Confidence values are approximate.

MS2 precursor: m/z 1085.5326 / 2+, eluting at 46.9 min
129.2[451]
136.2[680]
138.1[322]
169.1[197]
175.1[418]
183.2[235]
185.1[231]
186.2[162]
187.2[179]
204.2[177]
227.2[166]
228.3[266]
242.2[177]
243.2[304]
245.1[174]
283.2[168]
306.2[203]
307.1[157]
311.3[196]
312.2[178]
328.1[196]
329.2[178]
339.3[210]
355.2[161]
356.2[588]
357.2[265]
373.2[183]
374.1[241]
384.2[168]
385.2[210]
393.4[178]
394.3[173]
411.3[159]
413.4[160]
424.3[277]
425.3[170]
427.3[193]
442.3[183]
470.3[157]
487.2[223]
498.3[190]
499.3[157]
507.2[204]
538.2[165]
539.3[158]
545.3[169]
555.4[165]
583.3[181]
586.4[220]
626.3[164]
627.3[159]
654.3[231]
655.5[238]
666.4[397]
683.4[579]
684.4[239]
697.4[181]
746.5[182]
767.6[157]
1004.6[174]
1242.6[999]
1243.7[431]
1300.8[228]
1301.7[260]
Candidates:
- LNQMLSLQPC(+57.02)SNTPPQWR (confidence 90%)
Mods: carbamidomethylation on C10
Share of listed intensity explained: 32%
Cleavages seen: 7 of 17
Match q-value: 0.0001
Source protein: Periplasmic alpha-amylase (malS, P25718)
Measured neutral mass: 2169.051 Da
Order taken from the database: L1-N2, L5-Q8, P9-T13, P15-W17
Annotated peaks:
129.2[451] = ?
136.2[680] = ?
138.1[322] = ?
169.1[197] = ?
175.1[418] = y1+
183.2[235] = ?
185.1[231] = ?
186.2[162] = ?
187.2[179] = ?
204.2[177] = ?
227.2[166] = ?
228.3[266] = b2+
242.2[177] = ?
243.2[304] = ?
245.1[174] = ?
283.2[168] = ?
306.2[203] = ?
307.1[157] = ?
311.3[196] = ?
312.2[178] = ?
328.1[196] = ?
329.2[178] = ?
339.3[210] = b3-NH3+
355.2[161] = ?
356.2[588] = b3+
357.2[265] = ?
373.2[183] = ?
374.1[241] = ?
384.2[168] = ?
385.2[210] = ?
393.4[178] = ?
394.3[173] = ?
411.3[159] = ?
413.4[160] = ?
424.3[277] = ?
425.3[170] = ?
427.3[193] = ?
442.3[183] = ?
470.3[157] = b4-NH3+
487.2[223] = b4+
498.3[190] = ?
499.3[157] = ?
507.2[204] = ?
538.2[165] = ?
539.3[158] = ?
545.3[169] = ?
555.4[165] = ?
583.3[181] = b5-NH3+
586.4[220] = y4+
626.3[164] = ?
627.3[159] = ?
654.3[231] = ?
655.5[238] = ?
666.4[397] = y5-NH3+
683.4[579] = y5+
684.4[239] = y5+ isotope
697.4[181] = ?
746.5[182] = ?
767.6[157] = ?
1004.6[174] = ?
1242.6[999] = y10+
1243.7[431] = y10+ isotope
1300.8[228] = ?
1301.7[260] = ?

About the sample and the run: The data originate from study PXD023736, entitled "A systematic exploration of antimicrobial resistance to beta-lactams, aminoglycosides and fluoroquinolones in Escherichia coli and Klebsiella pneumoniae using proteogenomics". Organism(s): Escherichia coli. The peptides result from digestion with trypsin. Instrument: Orbitrap Fusion Lumos; fragmentation: HCD. Fragment m/z values are accurate only to about 0.5.